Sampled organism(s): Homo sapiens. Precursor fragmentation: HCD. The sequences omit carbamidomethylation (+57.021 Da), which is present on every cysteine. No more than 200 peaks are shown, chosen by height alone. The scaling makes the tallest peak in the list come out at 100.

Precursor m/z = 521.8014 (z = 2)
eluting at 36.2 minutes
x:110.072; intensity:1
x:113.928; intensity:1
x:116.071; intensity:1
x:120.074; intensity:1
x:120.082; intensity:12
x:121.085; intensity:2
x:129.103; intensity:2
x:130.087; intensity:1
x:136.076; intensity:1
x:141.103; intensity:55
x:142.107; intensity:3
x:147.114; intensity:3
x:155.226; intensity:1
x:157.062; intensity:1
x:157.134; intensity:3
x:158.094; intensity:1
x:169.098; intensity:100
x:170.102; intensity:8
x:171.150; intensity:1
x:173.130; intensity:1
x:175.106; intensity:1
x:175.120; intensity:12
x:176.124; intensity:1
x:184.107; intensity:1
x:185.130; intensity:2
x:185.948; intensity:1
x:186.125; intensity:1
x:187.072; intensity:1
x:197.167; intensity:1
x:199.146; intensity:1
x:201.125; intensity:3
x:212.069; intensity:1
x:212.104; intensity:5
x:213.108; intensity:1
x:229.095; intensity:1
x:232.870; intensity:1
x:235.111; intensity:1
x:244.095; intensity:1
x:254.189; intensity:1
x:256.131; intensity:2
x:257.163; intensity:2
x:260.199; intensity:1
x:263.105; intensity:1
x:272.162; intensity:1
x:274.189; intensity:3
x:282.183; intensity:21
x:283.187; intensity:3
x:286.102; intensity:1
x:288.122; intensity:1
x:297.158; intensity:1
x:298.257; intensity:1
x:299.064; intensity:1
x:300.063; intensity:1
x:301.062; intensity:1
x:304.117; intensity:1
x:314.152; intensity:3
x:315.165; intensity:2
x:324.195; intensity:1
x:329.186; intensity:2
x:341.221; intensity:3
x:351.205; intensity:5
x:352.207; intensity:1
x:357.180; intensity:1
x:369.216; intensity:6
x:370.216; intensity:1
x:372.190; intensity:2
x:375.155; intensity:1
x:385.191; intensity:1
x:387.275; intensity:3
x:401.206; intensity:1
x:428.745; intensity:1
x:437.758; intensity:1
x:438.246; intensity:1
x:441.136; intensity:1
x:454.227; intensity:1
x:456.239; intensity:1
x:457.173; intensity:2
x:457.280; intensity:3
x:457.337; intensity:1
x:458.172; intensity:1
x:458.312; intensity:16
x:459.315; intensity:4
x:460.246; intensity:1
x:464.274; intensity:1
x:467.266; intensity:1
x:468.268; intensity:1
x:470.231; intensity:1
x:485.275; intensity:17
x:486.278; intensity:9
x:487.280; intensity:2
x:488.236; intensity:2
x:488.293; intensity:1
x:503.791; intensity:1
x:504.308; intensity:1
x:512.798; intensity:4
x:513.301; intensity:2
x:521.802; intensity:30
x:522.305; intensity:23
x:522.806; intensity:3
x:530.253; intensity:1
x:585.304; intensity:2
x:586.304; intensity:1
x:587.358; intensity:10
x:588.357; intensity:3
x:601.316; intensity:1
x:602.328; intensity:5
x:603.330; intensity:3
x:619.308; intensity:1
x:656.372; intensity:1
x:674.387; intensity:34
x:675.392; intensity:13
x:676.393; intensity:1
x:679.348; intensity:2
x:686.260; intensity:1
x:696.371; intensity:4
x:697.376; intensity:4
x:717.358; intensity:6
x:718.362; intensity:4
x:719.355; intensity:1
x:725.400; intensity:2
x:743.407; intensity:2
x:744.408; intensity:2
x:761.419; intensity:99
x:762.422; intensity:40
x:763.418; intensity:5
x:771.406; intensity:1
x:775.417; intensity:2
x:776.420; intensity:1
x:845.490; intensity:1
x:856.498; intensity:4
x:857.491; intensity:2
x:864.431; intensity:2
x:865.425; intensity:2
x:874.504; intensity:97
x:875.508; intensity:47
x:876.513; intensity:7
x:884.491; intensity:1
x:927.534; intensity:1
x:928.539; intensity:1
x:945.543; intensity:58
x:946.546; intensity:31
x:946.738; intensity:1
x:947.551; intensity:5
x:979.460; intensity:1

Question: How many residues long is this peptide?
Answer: It contains 10 residues.

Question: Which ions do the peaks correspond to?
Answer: 175.120 -> y1+ +R; 274.189 -> y2+ +V; 387.275 -> y3+ +L; 458.312 -> y4+ +A; 587.358 -> y5+ +E; 674.387 -> y6+ +S; 761.419 -> y7+ +S; 874.504 -> y8+ +L; 437.758 -> y8++; 945.543 -> y9+ +A; 169.098 -> b2+ +PA; 282.183 -> b3+ +L; 369.216 -> b4+ +S; 158.094 -> y1-NH3+; 257.163 -> y2-NH3+; 656.372 -> y6-H2O+; 329.186 -> y6-NH3++; 743.407 -> y7-H2O+; 856.498 -> y8-H2O+; 927.534 -> y9-H2O+; 464.274 -> y9-H2O++; 351.205 -> b4-H2O+; 141.103 -> a2+; 254.189 -> a3+; 341.221 -> a4+; 512.798 -> precursor-H2O++; 521.802 -> precursor++; 157.134 -> int AL-CO; 173.130 -> int LS-CO; 185.130 -> int AL; 201.125 -> int LS; 272.162 -> int ALS; 288.122 -> int SEA; 304.117 -> int SSE; 375.155 -> int SSEA; 401.206 -> int SEAL; 142.107 -> a2+ isotope; 170.102 -> b2+ isotope; 176.124 -> y1+ isotope; 283.187 -> b3+ isotope; 352.207 -> b4-H2O+ isotope; 370.216 -> b4+ isotope; 459.315 -> y4+ isotope; 513.301 -> precursor-H2O++ isotope; 522.305 -> precursor++ isotope; 522.806 -> precursor++ 2nd isotope; 588.357 -> y5+ isotope; 675.392 -> y6+ isotope; 676.393 -> y6+ 2nd isotope; 744.408 -> y7-H2O+ isotope; 762.422 -> y7+ isotope; 875.508 -> y8+ isotope; 876.513 -> y8+ 2nd isotope; 928.539 -> y9-H2O+ isotope; 946.546 -> y9+ isotope; 947.551 -> y9+ 2nd isotope

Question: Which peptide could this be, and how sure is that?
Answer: PALSSEALVR - 99%

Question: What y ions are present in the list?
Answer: y1, y2, y3, y4, y5, y6, y7, y8 and y9.

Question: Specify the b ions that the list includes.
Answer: b2, b3 and b4.

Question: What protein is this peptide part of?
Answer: Protocadherin beta-15 (PCDHB15, Q9Y5E8), residues 539 to 548; number of other genes with the same peptide: 12.

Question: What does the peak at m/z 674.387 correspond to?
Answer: At m/z 674.387: y6+, corresponding to the last 6 residues (SEALVR), charge 1+.